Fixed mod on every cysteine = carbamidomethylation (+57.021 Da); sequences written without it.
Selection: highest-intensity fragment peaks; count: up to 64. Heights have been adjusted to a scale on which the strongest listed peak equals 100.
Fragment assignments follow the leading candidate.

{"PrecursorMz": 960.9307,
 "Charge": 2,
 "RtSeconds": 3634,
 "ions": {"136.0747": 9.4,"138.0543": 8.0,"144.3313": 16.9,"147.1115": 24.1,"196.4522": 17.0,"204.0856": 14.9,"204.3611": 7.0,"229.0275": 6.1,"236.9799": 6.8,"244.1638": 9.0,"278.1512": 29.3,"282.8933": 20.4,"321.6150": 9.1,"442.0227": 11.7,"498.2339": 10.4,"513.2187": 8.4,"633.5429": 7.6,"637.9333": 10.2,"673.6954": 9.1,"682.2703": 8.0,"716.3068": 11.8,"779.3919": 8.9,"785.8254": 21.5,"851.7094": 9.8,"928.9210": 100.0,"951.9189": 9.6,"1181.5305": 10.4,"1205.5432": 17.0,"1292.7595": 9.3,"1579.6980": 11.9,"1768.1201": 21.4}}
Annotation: 147.1115 y1; 278.1512 y2; 498.2339 y4; 716.3068 y6; 1205.5432 b10; 1579.6980 b14-64; 928.9210 prec-64^2; 951.9189 prec-18^2; 136.0747 immonium Y
Best match: LAEQAERYEDM[Oxidation]AGYMK (90%)
PTMs: oxidation on M11; Elemental formula: C81H125N21O29S2; Explained intensity: 47%; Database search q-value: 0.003; Measured neutral mass: 1919.847 Da; Residues the ladder does not order: L1-D10, M11-A12, G13-Y14

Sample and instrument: The sample derives from Sparus aurata. Recorded for this sample: material: skin mucus; treatment: hypoxia. Proteolysis: trypsin. The instrument was Q Exactive.